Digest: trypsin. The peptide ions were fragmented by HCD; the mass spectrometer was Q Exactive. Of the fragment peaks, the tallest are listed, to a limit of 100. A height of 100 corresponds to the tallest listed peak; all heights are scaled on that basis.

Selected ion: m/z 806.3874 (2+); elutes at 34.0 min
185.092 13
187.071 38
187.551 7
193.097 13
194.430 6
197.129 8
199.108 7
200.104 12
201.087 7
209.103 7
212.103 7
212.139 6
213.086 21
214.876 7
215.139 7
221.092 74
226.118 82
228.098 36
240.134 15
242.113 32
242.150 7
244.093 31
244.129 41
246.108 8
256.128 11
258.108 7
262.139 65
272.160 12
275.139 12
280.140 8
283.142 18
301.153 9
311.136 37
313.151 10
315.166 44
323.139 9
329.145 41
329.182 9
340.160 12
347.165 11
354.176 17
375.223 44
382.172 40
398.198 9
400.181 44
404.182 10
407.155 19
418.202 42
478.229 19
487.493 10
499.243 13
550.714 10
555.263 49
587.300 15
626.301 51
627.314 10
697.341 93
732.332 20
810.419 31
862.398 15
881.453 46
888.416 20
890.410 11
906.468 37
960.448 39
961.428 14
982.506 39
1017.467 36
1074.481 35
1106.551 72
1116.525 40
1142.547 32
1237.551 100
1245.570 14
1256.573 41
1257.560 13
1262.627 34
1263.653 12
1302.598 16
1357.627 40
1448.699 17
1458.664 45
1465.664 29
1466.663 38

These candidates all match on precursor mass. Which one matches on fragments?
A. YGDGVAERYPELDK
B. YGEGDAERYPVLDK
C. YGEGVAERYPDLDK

C, sequence YGEGVAERYPDLDK.

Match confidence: 0.99
Identified fragments: a2 at 193.097 | b2 at 221.092 | int(GEG) at 244.093 | y2-H2O at 244.129 | y2 at 262.139 | y3 at 375.223 | b4 at 407.155 | y5 at 587.300 | b8 at 862.398 | y7 at 906.468 | y9 at 1106.551 | b11 at 1237.551 | y11 at 1262.627 | y13 at 1448.699 | b13 at 1465.664 | b13 isotope at 1466.663